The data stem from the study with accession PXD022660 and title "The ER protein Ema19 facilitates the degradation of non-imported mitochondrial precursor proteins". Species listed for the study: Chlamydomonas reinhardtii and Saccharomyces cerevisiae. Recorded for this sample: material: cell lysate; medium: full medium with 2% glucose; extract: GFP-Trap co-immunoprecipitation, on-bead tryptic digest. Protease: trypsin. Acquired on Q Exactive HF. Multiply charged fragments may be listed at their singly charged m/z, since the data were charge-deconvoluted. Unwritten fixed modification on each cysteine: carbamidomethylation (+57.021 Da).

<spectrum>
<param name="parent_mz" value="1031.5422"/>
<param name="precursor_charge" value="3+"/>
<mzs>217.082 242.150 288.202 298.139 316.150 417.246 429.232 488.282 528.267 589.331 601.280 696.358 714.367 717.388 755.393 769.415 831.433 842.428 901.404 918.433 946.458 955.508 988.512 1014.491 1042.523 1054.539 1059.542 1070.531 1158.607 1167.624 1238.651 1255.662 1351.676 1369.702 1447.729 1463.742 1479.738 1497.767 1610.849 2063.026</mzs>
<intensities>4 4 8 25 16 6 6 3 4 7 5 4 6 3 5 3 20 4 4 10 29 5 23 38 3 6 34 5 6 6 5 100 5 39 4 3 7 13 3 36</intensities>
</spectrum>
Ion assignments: y2 +LR 288.202; y3 +E 417.246; y4 +A 488.282; y5 +T 589.331; y6 +Q 717.388; y7 +N 831.433; y8 +D 946.458; y9 +L 1059.542; y10 +V 1158.607; y11 +P 1255.662; y13 +QN 1497.767; y14 +L 1610.849; b2 +DT 217.082; b3 +V 316.150; b4 +I 429.232; b6 +GD 601.280; b7 +L 714.367; b8 +Q 842.428; b9 +L 955.508; b10 +D 1070.531; y9-NH3 1042.523; b3-H2O 298.139; b7-H2O 696.358; b13-H2O 1351.676; internal LQ 242.150
Likeliest peptide: DTVIGDLQLDLADLLQNPVLDNQTAELR (0.99)
Mods: none | Error: +0.3 ppm | Share of listed intensity explained: 63% | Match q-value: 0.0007 | Source protein: Tricalbin-3 (TCB3, Q03640) | Protein's organism: Saccharomyces cerevisiae | Measured neutral mass: 3091.605 Da